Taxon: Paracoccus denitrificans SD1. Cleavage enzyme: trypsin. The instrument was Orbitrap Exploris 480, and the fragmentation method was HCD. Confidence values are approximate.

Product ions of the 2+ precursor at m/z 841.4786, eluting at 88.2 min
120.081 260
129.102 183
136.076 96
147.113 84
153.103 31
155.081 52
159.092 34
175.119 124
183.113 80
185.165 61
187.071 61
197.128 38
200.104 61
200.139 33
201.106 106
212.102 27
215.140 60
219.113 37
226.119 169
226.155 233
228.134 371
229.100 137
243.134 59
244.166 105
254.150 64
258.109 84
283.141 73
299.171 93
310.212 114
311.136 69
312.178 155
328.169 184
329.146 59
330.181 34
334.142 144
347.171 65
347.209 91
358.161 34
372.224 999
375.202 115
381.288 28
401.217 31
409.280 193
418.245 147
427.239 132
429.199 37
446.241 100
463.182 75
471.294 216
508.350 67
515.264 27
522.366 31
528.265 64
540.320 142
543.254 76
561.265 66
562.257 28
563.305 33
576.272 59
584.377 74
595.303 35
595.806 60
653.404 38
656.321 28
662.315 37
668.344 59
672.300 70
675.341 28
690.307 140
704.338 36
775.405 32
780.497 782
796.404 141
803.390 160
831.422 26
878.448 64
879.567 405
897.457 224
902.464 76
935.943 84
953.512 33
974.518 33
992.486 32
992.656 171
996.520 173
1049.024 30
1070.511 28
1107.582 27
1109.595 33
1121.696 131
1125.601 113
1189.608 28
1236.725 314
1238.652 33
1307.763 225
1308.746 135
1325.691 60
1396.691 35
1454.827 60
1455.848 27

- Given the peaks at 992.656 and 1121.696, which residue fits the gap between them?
  It works out to 129.040, which fits glutamate (E) (residue mass 129.043).

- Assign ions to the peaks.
  120.081 -> F immonium | 129.102 -> y1-H2O | 147.113 -> y1 | 187.071 -> internal-AD | 197.128 -> internal-VP | 200.139 -> a3 | 215.140 -> internal-EI-CO | 219.113 -> internal-FA | 226.119 -> internal-PQ | 228.134 -> b3 | 243.134 -> internal-EI | 310.212 -> internal-IVP | 334.142 -> internal-FAD | 347.209 -> a4 | 358.161 -> internal-DEI | 372.224 -> y3 | 375.202 -> b4 | 409.280 -> internal-IVPV | 418.245 -> a5 | 429.199 -> internal-ADEI | 446.241 -> b5 | 463.182 -> internal-FADE | 471.294 -> y4 | 543.254 -> b6-H2O | 561.265 -> b6 | 584.377 -> y5 | 662.315 -> a7 | 672.300 -> b7-H2O | 690.307 -> b7 | 780.497 -> y7 | 803.390 -> b8 | 879.567 -> y8 | 902.464 -> b9 | 992.656 -> y9 | 1121.696 -> y10 | 1236.725 -> y11 | 1307.763 -> y12 | 1454.827 -> y13

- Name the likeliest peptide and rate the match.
  AGVFADEIVPVIVPQK (high, 99%)

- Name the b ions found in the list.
  b3, b4, b5, b6, b7, b8 and b9.

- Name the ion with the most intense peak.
  That's y3 at m/z 372.224, in other words the last 3 residues (PQK), charge 1+.